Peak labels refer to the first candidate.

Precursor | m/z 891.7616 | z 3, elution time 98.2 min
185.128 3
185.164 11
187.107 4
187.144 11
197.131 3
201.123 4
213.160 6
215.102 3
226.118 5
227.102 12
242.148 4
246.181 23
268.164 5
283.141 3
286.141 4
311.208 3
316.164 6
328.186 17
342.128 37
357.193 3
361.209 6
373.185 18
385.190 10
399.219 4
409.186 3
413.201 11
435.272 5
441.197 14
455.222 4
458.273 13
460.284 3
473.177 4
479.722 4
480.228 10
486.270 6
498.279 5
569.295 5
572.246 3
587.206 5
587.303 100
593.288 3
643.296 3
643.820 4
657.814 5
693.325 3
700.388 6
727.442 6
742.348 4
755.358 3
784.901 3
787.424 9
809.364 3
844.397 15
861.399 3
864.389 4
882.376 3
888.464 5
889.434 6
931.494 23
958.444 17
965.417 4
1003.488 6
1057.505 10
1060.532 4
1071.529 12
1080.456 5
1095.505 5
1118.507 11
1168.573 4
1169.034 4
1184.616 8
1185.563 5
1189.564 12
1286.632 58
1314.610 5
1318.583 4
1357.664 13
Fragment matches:
246.181	y2 +VK
361.209	y3 +D
587.303	y5 +PE
700.388	y6 +I
787.424	y7 +S
888.464	y8 +T
1003.488	y9 +D
1118.507	y10 +D
1189.564	y11 +A
1318.583	y12 +E
268.164	b3 +GLP
486.270	b5 +AF
569.295	y5-H2O
458.273	a5
316.164	internal PAF
342.128	internal PED
373.185	internal PAFG
399.219	internal TSIP
409.186	internal GHDV
441.197	internal PEDV
473.177	internal YGHD
Sequences that fit: {"GLPAFGIYGHDVQEADDTSIPEDVK": 0.99}
Modified residues: none
Formula: C118H177N29O42
Calculated mass: 2672.2606 Da
Mass error: +0.9 ppm
Bonds covered: 12 of 24
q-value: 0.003
Neutral mass: 2672.263 Da
Stretches of unproven order: G1-P3, A4-F5, G6-Q13, P21-E22, V24-K25

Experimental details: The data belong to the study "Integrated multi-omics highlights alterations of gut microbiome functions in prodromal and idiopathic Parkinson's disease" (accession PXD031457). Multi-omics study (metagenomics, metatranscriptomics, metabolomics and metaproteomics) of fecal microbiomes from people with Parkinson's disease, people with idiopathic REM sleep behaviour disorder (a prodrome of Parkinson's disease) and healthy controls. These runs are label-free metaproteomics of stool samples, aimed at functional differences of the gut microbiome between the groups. Sample conditions: organism: human gut metagenome; material: feces. The peptides come from proteins digested with trypsin. Run on Q Exactive HF.